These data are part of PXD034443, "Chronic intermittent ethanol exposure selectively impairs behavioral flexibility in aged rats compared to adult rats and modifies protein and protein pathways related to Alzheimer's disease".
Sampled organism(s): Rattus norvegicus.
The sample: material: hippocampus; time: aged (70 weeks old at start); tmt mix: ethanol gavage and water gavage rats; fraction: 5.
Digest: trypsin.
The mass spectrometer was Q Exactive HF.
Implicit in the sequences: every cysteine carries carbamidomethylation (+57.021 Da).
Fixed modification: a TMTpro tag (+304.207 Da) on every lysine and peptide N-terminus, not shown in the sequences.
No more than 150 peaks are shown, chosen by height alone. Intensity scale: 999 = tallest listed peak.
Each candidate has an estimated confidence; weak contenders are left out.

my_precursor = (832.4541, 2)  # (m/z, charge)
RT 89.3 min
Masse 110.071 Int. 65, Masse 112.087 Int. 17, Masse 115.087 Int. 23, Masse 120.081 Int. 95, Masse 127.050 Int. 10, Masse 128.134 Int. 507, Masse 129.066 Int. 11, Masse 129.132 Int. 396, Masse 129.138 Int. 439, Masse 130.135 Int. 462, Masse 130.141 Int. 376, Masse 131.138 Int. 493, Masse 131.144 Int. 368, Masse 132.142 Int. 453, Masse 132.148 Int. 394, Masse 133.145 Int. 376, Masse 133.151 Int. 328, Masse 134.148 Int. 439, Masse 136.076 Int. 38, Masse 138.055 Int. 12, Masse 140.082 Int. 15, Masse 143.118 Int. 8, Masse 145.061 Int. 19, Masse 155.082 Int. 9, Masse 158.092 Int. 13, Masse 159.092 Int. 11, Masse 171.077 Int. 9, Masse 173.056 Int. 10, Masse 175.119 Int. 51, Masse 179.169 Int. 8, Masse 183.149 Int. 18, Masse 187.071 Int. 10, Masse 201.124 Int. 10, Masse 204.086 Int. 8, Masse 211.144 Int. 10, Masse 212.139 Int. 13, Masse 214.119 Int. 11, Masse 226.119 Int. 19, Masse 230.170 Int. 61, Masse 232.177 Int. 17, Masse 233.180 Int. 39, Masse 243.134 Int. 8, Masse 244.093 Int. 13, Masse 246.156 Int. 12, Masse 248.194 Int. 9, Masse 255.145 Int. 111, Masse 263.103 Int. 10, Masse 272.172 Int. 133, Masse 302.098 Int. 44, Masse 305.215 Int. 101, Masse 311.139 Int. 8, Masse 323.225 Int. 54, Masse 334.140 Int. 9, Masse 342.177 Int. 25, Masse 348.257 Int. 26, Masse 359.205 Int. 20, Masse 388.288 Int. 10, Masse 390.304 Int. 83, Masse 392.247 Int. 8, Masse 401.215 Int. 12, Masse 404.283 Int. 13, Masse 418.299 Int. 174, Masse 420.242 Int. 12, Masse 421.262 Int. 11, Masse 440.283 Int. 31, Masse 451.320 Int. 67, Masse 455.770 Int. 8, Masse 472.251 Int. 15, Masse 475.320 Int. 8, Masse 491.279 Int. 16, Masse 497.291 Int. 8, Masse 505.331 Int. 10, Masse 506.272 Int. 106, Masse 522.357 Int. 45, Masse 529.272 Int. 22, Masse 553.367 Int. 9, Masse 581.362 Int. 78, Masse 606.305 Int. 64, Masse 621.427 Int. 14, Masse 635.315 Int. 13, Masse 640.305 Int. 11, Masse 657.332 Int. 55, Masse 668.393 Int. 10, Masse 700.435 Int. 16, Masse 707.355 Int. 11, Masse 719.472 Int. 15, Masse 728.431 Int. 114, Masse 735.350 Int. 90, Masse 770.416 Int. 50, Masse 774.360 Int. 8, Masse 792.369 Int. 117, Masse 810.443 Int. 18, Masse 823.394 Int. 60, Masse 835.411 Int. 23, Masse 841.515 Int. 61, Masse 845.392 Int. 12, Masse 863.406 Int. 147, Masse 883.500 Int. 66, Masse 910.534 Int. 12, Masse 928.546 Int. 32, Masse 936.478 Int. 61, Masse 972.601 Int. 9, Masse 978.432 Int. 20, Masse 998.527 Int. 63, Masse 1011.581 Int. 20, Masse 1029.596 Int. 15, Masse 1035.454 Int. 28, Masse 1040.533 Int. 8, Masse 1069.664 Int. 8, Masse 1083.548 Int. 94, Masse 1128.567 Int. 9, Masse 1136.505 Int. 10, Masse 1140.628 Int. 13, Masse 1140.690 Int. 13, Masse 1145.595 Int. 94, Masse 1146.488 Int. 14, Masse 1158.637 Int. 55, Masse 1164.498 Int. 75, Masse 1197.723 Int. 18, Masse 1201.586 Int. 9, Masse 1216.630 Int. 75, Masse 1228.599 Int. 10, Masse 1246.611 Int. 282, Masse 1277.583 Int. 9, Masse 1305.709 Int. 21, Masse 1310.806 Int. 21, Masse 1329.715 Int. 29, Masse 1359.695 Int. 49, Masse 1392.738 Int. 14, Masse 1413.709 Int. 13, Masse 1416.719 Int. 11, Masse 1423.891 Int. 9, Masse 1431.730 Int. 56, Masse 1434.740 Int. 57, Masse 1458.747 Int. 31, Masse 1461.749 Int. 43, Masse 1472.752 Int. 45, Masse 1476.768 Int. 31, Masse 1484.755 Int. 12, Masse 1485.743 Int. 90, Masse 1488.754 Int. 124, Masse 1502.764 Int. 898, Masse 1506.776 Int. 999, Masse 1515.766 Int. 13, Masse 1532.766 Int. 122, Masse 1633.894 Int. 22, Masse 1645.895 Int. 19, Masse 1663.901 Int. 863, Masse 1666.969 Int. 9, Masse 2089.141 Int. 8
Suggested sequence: IYFLSTEFSPR (very high)
Modifications: only the fixed ones; Theoretical neutral mass: 1662.8942 Da; Mass error: -0.3 ppm; Intensity explained: 62%; Backbone bonds with an ion: 10 of 10; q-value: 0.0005; Observed mass: 1662.894 Da
Annotation:
112.087 → Imm-R-17
120.081 → Imm-F
128.134 → reporter ion
129.132 → reporter ion
129.138 → reporter ion
130.135 → reporter ion
130.141 → reporter ion
131.138 → reporter ion
131.144 → reporter ion
132.142 → reporter ion
132.148 → reporter ion
133.145 → reporter ion
133.151 → reporter ion
134.148 → reporter ion
136.076 → Imm-Y
158.092 → y1-17
175.119 → y1
255.145 → y2-17
272.172 → y2
305.215 → tag ion
342.177 → y3-17
359.205 → y3
390.304 → a1
418.299 → b1
506.272 → y4
553.367 → a2
581.362 → b2
635.315 → y5
700.435 → a3
728.431 → b3
823.394 → y7
841.515 → b4
910.534 → b5-18
928.546 → b5
936.478 → y8
1011.581 → b6-18
1029.596 → b6
1083.548 → y9
1140.628 → b7-18
1158.637 → b7
1228.599 → y10-18
1246.611 → y10
1305.709 → b8
1392.738 → b9
1663.901 → precursor